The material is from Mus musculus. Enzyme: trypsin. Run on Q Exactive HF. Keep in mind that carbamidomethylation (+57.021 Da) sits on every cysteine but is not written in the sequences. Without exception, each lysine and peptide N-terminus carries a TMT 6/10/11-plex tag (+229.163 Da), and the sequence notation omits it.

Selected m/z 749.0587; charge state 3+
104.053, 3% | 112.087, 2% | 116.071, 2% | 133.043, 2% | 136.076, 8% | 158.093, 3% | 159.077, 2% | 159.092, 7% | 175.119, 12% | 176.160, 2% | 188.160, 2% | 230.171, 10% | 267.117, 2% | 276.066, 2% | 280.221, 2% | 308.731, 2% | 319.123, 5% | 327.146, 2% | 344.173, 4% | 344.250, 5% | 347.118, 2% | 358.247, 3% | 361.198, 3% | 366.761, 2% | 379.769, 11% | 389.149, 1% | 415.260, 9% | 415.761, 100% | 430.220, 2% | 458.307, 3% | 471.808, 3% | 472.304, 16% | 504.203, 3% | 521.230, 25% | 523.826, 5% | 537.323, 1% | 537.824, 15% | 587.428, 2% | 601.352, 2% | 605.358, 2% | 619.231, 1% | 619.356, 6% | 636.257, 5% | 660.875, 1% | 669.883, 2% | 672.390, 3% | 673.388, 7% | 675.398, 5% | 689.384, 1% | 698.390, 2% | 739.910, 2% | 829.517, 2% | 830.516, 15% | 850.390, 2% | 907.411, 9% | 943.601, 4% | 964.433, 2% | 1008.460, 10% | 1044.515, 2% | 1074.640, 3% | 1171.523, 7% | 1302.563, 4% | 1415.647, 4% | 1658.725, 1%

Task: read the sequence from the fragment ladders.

With a charge of 3+, the precursor at m/z 749.0587 amounts to 2244.154 Da as a neutral molecule.

From the C-terminus, the y series, with water plus one proton (19.018) as its origin:
y1 175.119: +156.101 = R
y2 361.198: +186.079 = W
y3 521.230: +160.032 = C(+57.02)
y4 636.257: +115.027 = D
y6 850.390: +214.133 = a mass that would fit L/I + T
y7 907.411: +57.021 = G
y8 1008.460: +101.049 = T
y9 1171.523: +163.063 = Y
y10 1302.563: +131.040 = M
y11 1415.647: +113.084 = L/I
y? 1658.725: +243.078 = a mass that would fit D + Q, or E + N
From the final y ion to the whole peptide (MH+): 586.44 = K(+229.16) with the terminal +229.16

b-ion ladder, read starting at the N-terminus, from a single proton (1.007):
b1 587.428: +586.421 = K(+229.16) with the terminal +229.16
b? 830.516: +243.088 = a mass that would fit D + Q, or E + N, or G + W
b? 943.601: +113.085 = L/I
b? 1074.640: +131.039 = M

These steps get as far as K{243.088}LMYTG{214.133}DCWR, leaving the gaps open. L stands for leucine or isoleucine, which have the same mass.

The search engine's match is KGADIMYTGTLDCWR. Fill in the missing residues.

Gap 243.088 -> GAD (243.086)
Gap 214.133 -> TL (214.132)
Its calculated mass is 2244.144 Da, and the precursor gives 2244.154.

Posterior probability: 0.99
Peak assignments:
mz,ion
104.053,immonium M
112.087,immonium R-NH3
133.043,immonium C(cam)
136.076,immonium Y
158.093,y1-NH3
159.077,internal TG
159.092,immonium W
175.119,y1
230.171,cleaved tag
276.066,internal DC
319.123,internal CW-CO
344.173,y2-NH3
347.118,internal CW
358.247,b3++
361.198,y2
389.149,internal LDC
415.761,b4++
472.304,b5++
504.203,y3-NH3
521.230,y3
537.824,b6++
587.428,b1
619.231,y4-NH3
619.356,b7++
636.257,y4
660.875,b8-H2O++
669.883,b8++
689.384,b9-H2O++
698.390,b9++
739.910,b10-H2O++
830.516,b4
850.390,y6
907.411,y7
943.601,b5
1008.460,y8
1074.640,b6
1171.523,y9
1302.563,y10
1415.647,y11
1658.725,y14